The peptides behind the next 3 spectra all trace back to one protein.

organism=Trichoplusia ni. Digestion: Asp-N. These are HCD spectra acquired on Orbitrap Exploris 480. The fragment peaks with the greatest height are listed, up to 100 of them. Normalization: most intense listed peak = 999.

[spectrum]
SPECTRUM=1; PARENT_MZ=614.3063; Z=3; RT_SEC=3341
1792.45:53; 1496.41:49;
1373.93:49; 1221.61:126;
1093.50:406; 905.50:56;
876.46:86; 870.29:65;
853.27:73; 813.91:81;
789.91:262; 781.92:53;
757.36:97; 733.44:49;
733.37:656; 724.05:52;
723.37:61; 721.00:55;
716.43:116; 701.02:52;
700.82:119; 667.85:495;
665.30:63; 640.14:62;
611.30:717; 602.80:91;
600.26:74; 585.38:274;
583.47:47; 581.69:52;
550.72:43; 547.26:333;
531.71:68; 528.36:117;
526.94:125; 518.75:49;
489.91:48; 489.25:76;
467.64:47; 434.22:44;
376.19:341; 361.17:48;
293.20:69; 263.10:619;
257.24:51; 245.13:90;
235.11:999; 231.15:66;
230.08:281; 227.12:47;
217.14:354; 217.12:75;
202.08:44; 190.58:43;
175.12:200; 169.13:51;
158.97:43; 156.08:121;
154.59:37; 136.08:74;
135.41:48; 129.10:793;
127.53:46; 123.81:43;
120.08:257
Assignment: DFIMIKGC[Carbamidomethyl]C[Carbamidomethyl]MGPKKR, almost certain, 99%
Fragment matches:
ion	m/z
imm(F)	120.08
y1	175.12
internal IM-28	217.14
a2	235.11
internal IM	245.13
b2	263.10
y5^2	293.20
b3	376.19
y12^3	489.25
y8^2	518.75
y13^3	526.94
y4	528.36
y9^2	547.26
y5	585.38
y10-17^2	602.80
y10^2	611.30
y11^2	667.85
y6	716.43
y12^2	733.37
y13^2	789.91
y7	876.46
y9	1093.50
y10	1221.61

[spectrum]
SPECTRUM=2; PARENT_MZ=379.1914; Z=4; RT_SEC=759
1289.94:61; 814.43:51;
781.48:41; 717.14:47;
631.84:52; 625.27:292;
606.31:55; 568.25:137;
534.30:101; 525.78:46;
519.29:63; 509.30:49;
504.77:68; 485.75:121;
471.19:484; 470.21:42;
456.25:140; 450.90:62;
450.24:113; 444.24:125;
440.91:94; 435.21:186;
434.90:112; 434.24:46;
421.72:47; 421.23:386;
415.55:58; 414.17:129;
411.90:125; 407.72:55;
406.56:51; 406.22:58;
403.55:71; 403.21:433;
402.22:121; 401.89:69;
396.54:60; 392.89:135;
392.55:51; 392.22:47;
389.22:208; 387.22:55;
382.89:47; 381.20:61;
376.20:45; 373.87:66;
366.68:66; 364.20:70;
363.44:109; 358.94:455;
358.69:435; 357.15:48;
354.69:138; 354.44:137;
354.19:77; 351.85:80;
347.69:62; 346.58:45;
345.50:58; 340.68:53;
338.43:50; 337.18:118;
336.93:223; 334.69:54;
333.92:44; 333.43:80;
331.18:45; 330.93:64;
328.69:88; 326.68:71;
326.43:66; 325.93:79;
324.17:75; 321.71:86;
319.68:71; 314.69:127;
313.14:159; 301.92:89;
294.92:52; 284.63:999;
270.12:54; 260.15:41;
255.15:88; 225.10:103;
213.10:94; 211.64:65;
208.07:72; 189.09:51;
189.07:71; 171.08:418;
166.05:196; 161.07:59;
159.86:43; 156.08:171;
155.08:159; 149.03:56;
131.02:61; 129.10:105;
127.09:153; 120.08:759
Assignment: SHRKFSAPRHGSM[Oxidation], almost certain, 99%
Fragment matches:
ion	m/z
imm(F)	120.08
y1	166.05
y2-64	189.09
b2	225.10
b4^2	255.15
b5-18^2	319.68
b5^2	328.69
b3	381.20
b10^3	402.22
b7^2	407.72
b11^3	421.23
b12^3	450.24
b8^2	456.25
b4	509.30
b9-17^2	525.78
b9^2	534.30
b7	814.43

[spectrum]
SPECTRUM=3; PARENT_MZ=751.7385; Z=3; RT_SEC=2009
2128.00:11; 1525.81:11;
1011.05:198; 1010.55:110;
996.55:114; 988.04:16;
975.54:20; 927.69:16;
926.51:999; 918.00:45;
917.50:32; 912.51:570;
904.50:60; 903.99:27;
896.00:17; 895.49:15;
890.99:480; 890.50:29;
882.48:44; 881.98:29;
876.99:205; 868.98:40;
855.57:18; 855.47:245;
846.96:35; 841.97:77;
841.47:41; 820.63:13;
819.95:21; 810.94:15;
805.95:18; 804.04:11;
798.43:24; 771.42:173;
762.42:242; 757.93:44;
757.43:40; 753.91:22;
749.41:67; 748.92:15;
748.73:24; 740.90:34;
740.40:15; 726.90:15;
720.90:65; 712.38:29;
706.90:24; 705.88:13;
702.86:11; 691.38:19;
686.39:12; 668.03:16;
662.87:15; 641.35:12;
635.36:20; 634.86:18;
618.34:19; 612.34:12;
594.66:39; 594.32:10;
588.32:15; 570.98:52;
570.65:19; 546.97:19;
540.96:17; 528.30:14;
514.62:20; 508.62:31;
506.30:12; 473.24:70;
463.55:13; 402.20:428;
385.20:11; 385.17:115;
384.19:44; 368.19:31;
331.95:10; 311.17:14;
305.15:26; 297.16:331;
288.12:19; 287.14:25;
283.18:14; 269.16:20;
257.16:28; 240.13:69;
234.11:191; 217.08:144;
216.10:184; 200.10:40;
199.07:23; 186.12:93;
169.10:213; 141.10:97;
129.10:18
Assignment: KKDRIREEAAATATPAAAPAQS, almost certain, 99%
Fragment matches:
ion	m/z
b2^2	129.10
internal PA-28	141.10
internal PA	169.10
internal AQ	200.10
y2-18	216.10
y2-17	217.08
y2	234.11
internal PAA	240.13
y3-18	287.14
y3-17	288.12
internal PAQ	297.16
y3	305.15
internal PAAA	311.17
internal APAQ	368.19
y4-18	384.19
y4-17	385.17
y4	402.20
y5	473.24
b8^2	528.30
b11^2	634.86
b11^2 isotope	635.36
b13^2	720.90
b14-18^2	762.42
b14^2	771.42
b15-18^2	810.94
b15^2	819.95
b16-17^2	846.96
b16^2	855.47
b17-18^2	881.98
b17-17^2	882.48
b17^2	890.99
b18-18^2	917.50
b18-17^2	918.00
b18^2	926.51
b20^2	1010.55
b20^2 isotope	1011.05

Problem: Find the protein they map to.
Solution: 60S ribosomal protein L3 (LOC113506956, A0A7E5WYP5).

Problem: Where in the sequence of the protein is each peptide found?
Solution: SHRKFSAPRHGSM (2-14), DFIMIKGCCMGPKKR (329-343), KKDRIREEAAATATPAAAPAQS (393-414).

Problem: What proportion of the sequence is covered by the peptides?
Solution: 12% (50 of 414 residues).